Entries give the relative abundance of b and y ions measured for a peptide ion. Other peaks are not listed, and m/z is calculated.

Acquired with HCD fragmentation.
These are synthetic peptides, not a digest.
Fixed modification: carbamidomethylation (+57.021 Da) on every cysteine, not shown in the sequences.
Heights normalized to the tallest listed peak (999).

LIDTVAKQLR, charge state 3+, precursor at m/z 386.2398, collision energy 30
175.119 | 130 [y1]
227.175 | 50 [b2]
272.682 | 40 [y4++]
288.203 | 70 [y2]
308.200 | 120 [y5++]
357.735 | 190 [y6++]
408.259 | 270 [y7++]
416.262 | 230 [y3]
465.772 | 509 [y8++]
522.314 | 210 [y9++]
544.357 | 390 [y4]
615.394 | 999 [y5]
714.462 | 300 [y6]
815.510 | 140 [y7]
930.537 | 130 [y8]

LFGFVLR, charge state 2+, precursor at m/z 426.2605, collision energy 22
175.119 | 20 [y1]
261.160 | 230 [b2]
288.203 | 20 [y2]
318.181 | 40 [b3]
369.719 | 50 [y6++]
387.271 | 50 [y3]
534.340 | 50 [y4]
591.361 | 999 [y5]
738.430 | 210 [y6]

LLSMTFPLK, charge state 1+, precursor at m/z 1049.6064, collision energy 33
147.113 | 180 [y1]
227.175 | 60 [b2]
260.197 | 100 [y2]
314.207 | 130 [b3]
357.250 | 999 [y3]
504.318 | 300 [y4]
546.296 | 50 [b5]
605.366 | 140 [y5]
736.406 | 70 [y6]
823.438 | 100 [y7]

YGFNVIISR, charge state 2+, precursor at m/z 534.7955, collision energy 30
175.119 | 70 [y1]
221.092 | 240 [b2]
262.151 | 160 [y2]
368.160 | 80 [b3]
375.235 | 390 [y3]
424.753 | 20 [y7++]
482.203 | 90 [b4]
488.319 | 999 [y4]
581.272 | 90 [b5]
587.388 | 410 [y5]
694.356 | 20 [b6]
701.430 | 699 [y6]
848.499 | 290 [y7]
905.520 | 559 [y8]

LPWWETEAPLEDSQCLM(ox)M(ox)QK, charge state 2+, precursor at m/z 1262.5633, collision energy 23
942.436 | 400 [b7]
1013.473 | 999 [b8]
1157.495 | 200 [y18++]
1511.654 | 599 [y12]

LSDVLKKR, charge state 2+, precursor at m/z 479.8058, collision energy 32
175.119 | 320 [y1]
201.123 | 170 [b2]
272.700 | 40 [y4++]
303.214 | 150 [y2]
316.150 | 300 [b3]
322.234 | 200 [y5++]
379.748 | 290 [y6++]
415.219 | 110 [b4]
423.264 | 999 [y7++]
431.309 | 420 [y3]
528.303 | 10 [b5]
544.393 | 729 [y4]
643.461 | 390 [y5]
758.488 | 629 [y6]
784.493 | 10 [b7]
845.520 | 729 [y7]

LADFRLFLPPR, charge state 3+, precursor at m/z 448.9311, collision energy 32
175.119 | 70 [y1]
185.128 | 50 [b2]
272.172 | 30 [y2]
369.224 | 170 [y3]
449.785 | 20 [y7++]
482.309 | 50 [y4]
523.319 | 999 [y8++]
580.832 | 420 [y9++]
603.325 | 20 [b5]
616.351 | 509 [y10++]
629.377 | 50 [y5]
716.409 | 20 [b6]
742.461 | 70 [y6]
863.477 | 70 [b7]

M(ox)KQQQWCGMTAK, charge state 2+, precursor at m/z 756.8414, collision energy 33
147.113 | 959 [y1]
218.150 | 519 [y2]
276.138 | 999 [b2]
319.198 | 659 [y3]
404.196 | 460 [b3]
450.238 | 220 [y4]
507.260 | 500 [y5]
667.290 | 939 [y6]
683.324 | 320 [y11++]
853.370 | 859 [y7]
981.428 | 559 [y8]
1109.487 | 699 [y9]
1237.545 | 819 [y10]

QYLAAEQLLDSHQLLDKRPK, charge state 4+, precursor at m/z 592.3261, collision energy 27
147.113 | 77 [y1]
264.684 | 77 [y4++]
292.129 | 77 [b2]
405.213 | 38 [b3]
483.944 | 115 [y12+++]
521.639 | 77 [y13+++]
528.362 | 115 [y4]
547.287 | 115 [b5]
564.325 | 115 [y14+++]
607.339 | 115 [y15+++]
611.357 | 192 [y10++]
631.018 | 346 [y16+++]
643.389 | 77 [y5]
654.697 | 577 [y17+++]
668.870 | 653 [y11++]
676.330 | 115 [b6]
692.392 | 192 [y18+++]
725.412 | 999 [y12++]
781.954 | 577 [y13++]
804.389 | 115 [b7]
845.984 | 230 [y14++]
910.505 | 77 [y15++]
946.023 | 115 [y16++]

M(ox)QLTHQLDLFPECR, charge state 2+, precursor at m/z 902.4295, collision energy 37
175.119 | 370 [y1]
276.101 | 400 [b2]
335.150 | 699 [y2]
389.185 | 270 [b3]
561.245 | 809 [y4]
708.313 | 320 [y5]
755.350 | 150 [b6]
821.397 | 999 [y6]
936.424 | 589 [y7]
1049.508 | 819 [y8]
1177.567 | 599 [y9]
1314.626 | 450 [y10]
1415.674 | 270 [y11]

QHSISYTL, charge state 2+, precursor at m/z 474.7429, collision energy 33
132.102 | 999 [y1]
233.150 | 490 [y2]
266.125 | 150 [b2]
353.157 | 100 [b3]
466.241 | 100 [b4]
553.273 | 120 [b5]
716.336 | 160 [b6]

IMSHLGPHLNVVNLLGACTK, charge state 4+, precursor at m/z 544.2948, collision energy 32
147.113 | 30 [y1]
245.132 | 20 [b2]
248.160 | 70 [y2]
325.171 | 30 [y6++]
408.191 | 90 [y3]
437.224 | 20 [b8++]
469.223 | 30 [b4]
479.228 | 60 [y4]
493.766 | 30 [b9++]
536.250 | 999 [y5]
550.787 | 290 [b10++]
582.307 | 60 [b5]
600.321 | 470 [b11++]
639.328 | 20 [b6]
649.334 | 240 [y6]
649.856 | 210 [b12++]
706.877 | 609 [b13++]
762.418 | 30 [y7]
763.419 | 160 [b14++]
873.440 | 20 [b8]
876.461 | 40 [y8]
986.524 | 20 [b9]
1100.567 | 10 [b10]